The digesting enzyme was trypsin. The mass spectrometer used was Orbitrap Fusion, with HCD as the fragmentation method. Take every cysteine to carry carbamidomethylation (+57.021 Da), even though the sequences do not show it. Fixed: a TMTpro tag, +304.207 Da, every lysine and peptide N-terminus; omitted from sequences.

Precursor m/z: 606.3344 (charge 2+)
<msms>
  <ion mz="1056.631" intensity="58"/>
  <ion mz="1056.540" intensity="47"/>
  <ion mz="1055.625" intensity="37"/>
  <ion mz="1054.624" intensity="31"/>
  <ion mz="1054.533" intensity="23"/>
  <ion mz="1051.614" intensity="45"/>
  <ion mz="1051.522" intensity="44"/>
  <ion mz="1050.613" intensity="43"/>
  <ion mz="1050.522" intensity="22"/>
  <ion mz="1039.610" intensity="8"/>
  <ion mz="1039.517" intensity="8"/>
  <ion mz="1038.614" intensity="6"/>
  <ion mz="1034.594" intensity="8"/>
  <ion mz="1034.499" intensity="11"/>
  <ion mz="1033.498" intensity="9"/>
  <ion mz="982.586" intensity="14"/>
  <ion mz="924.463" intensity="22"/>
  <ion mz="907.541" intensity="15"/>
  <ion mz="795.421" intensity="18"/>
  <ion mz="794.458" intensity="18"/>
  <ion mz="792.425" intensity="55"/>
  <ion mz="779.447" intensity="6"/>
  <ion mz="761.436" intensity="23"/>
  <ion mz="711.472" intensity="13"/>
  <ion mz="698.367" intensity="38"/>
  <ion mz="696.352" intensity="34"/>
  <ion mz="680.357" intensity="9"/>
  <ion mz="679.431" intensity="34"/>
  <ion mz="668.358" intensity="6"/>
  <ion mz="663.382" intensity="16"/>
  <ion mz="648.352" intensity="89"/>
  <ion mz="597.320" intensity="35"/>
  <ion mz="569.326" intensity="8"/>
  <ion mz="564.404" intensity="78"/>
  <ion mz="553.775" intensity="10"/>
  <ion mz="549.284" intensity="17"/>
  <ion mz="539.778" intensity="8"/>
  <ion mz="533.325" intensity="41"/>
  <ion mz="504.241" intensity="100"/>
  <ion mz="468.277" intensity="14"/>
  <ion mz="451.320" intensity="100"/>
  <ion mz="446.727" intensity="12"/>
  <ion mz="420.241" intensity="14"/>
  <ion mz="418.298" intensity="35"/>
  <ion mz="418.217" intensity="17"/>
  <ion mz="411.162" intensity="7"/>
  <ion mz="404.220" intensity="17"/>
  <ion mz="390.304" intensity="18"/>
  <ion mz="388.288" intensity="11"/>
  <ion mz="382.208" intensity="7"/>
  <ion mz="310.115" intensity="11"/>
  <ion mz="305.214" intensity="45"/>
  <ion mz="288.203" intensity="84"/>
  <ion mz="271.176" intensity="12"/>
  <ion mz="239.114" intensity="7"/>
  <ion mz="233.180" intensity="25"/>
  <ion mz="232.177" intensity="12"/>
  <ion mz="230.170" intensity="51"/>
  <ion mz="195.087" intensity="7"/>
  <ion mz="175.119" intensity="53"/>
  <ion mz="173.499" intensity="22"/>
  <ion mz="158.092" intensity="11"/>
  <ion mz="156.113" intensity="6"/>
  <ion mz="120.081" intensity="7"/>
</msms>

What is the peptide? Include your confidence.
DEFVELR (almost certain, 99%)

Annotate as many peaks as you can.
F immonium (120.08), y1-NH3 (158.09), y1 (175.12), y2-NH3 (271.18), y2 (288.20), cleaved tag (305.21), b1 (420.24), b2 (549.28), y5 (663.38), a3 (668.36), b3 (696.35), y6 (792.43), b4 (795.42), b5 (924.46)